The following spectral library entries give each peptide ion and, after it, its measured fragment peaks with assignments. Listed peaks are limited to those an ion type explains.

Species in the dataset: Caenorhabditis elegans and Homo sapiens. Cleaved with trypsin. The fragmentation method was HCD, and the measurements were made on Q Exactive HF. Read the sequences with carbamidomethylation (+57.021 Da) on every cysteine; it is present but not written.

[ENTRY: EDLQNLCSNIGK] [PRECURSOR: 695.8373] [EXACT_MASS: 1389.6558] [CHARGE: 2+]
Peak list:
101.071, 5.7 <immonium Q>
102.055, 9.1 <a1>
129.103, 12.8 <y1-H2O>
130.087, 11.4 <y1-NH3>
147.113, 19.2 <y1>
186.124, 100.0 <y2-H2O>
187.108, 3.8 <y2-NH3>
204.135, 5.5 <y2>
217.081, 2.3 <a2>
227.066, 2.7 <b2-H2O>
245.076, 6.1 <b2>
317.220, 2.0 <y3>
340.152, 2.7 <b3-H2O>
358.164, 2.1 <b3>
518.300, 2.1 <y5>
678.325, 5.8 <y6>
687.321, 4.5 <prec-NH3++>
773.410, 2.9 <y7-H2O>
791.413, 5.5 <y7>
905.448, 3.9 <y8>
1016.477, 1.9 <y9-NH3>
1033.527, 2.3 <y9>
1216.560, 3.4 <a11>
1244.557, 2.6 <b11>
Probability: 0.99

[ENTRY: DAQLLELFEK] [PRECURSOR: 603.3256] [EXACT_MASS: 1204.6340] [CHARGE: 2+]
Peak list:
84.045, 24.8 <immonium E-H2O>
84.081, 7.5 <immonium K-NH3>
86.097, 43.8 <immonium L/I>
88.040, 10.2 <a1>
101.071, 94.0 <immonium Q>
102.056, 6.4 <immonium E>
120.081, 25.3 <immonium F>
129.102, 16.5 <y1-H2O>
130.086, 13.4 <y1-NH3>
147.113, 33.4 <y1>
159.077, 100.0 <a2>
169.061, 4.7 <b2-H2O>
187.071, 72.1 <b2>
199.181, 7.0 <internal LL-CO>
200.103, 12.1 <internal AQ>
214.155, 12.6 <internal QL-CO>
215.138, 9.7 <internal LE-CO>
225.124, 4.7 <internal LE-H2O>
227.176, 13.0 <internal LL>
233.165, 4.4 <internal LF-CO>
242.150, 8.2 <internal QL>
243.134, 36.3 <internal LE>
249.123, 3.4 <internal FE-CO>
258.145, 24.9 <y2-H2O>
261.160, 9.9 <internal LF>
276.156, 26.5 <y2>
277.119, 11.3 <internal FE>
287.134, 2.8 <a3>
297.119, 9.6 <b3-H2O>
313.188, 2.8 <internal AQL>
315.130, 60.4 <b3>
338.207, 8.6 <internal LLE-H2O>
355.237, 2.6 <internal QLL>
356.218, 33.1 <internal LLE>
372.191, 4.5 <internal ELF-H2O>
390.202, 10.8 <internal ELF>
405.216, 2.2 <y3-H2O>
411.184, 2.3 <b4-NH3>
423.224, 43.3 <y3>
428.213, 12.0 <b4>
469.303, 6.6 <internal LLEL>
484.278, 4.0 <internal QLLE>
501.288, 21.2 <y8-H2O++>
503.289, 5.2 <internal LELF>
519.247, 4.8 <internal ELFE>
536.309, 32.9 <y4>
541.303, 1.9 <b5>
647.336, 8.3 <y5-H2O>
665.351, 32.7 <y5>
778.435, 42.4 <y6>
891.518, 26.2 <y7>
1002.548, 11.2 <y8-NH3>
Probability: 0.99

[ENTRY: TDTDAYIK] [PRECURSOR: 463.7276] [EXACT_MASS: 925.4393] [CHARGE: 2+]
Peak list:
74.061, 51.3 <a1>
84.081, 55.4 <immonium K-NH3>
86.097, 100.0 <immonium L/I>
88.040, 11.3 <immonium D>
101.108, 7.5 <immonium K>
129.103, 64.9 <y1-H2O>
130.086, 58.9 <y1-NH3>
136.076, 38.8 <immonium Y>
147.113, 75.5 <y1>
189.087, 48.3 <a2>
199.072, 6.4 <b2-H2O>
217.082, 41.2 <b2>
260.197, 19.3 <y2>
288.118, 16.1 <internal TDA>
423.258, 5.0 <y3>
451.182, 5.7 <internal TDAY>
454.714, 7.1 <prec-H2O++>
455.205, 7.2 <prec-NH3++>
494.300, 8.1 <y4>
609.331, 17.8 <y5>
710.367, 10.3 <y6>
825.398, 5.9 <y7>
Probability: 0.99

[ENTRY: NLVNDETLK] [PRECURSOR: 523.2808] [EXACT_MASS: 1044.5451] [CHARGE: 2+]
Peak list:
74.061, 3.7 <immonium T>
84.045, 4.4 <immonium E-H2O>
84.081, 8.8 <immonium K-NH3>
86.097, 100.0 <immonium L/I>
87.056, 3.2 <a1>
88.040, 17.2 <immonium D>
102.055, 4.4 <immonium E>
129.103, 16.2 <y1-H2O>
130.086, 6.9 <y1-NH3>
147.113, 18.5 <y1>
200.140, 47.8 <a2>
228.135, 12.0 <b2>
260.198, 2.9 <y2>
327.202, 4.7 <b3>
361.245, 3.8 <y3>
409.712, 3.4 <y7++>
460.167, 2.8 <internal NDET>
472.279, 2.4 <y4-H2O>
490.286, 4.4 <y4>
702.338, 2.4 <y6-NH3>
719.362, 11.7 <y6>
818.425, 20.9 <y7>
882.420, 2.7 <b8-NH3>
Probability: 0.98

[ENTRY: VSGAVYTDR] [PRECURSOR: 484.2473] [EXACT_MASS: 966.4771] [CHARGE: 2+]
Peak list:
72.082, 100.0 <immonium V>
74.061, 7.1 <immonium T>
88.040, 3.2 <immonium D>
101.071, 9.4 <internal GA-CO>
112.087, 4.3 <immonium R-NH3>
129.066, 4.0 <internal GA>
136.076, 11.3 <immonium Y>
143.118, 8.4 <internal AV-CO>
145.061, 5.3 <internal SG>
158.093, 4.5 <y1-NH3>
159.113, 33.1 <a2>
169.097, 10.0 <b2-H2O>
171.113, 3.5 <internal AV>
175.119, 49.7 <y1>
187.108, 22.6 <b2>
216.098, 16.2 <internal SGA>
217.081, 3.1 <internal TD>
226.118, 17.7 <b3-H2O>
228.135, 5.2 <internal GAV>
244.129, 10.9 <b3>
273.121, 3.4 <y2-NH3>
287.172, 10.8 <a4>
290.147, 4.3 <y2>
297.156, 3.1 <b4-H2O>
315.166, 11.9 <b4>
374.170, 4.2 <y3-NH3>
391.194, 9.9 <y3>
554.258, 32.7 <y4>
653.326, 18.8 <y5>
724.361, 5.7 <y6>
781.386, 32.0 <y7>
868.419, 36.6 <y8>
Probability: 0.99